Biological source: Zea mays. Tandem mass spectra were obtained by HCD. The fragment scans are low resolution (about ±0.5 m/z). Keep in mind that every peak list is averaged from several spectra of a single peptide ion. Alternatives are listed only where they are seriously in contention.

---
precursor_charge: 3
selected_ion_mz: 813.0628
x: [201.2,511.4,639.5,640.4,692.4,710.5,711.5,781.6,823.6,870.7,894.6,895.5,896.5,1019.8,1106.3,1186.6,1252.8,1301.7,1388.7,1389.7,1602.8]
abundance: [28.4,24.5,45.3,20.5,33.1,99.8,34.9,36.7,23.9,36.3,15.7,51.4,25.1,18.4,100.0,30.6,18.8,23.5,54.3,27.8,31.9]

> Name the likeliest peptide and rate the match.
1) LLGDVSLHTISDMC[Carbamidomethyl]NAAESIYK [99%]

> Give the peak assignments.
y5 (639.5); y5 isotope (640.4); y6 (710.5); y6 isotope (711.5); y7 (781.6); y15²⁺ (870.7); y8 (895.5); y8 isotope (896.5); y18²⁺ (1019.8); y20²⁺ (1106.3); y10 (1186.6); y11 (1301.7); y12 (1388.7); y12 isotope (1389.7); y14 (1602.8)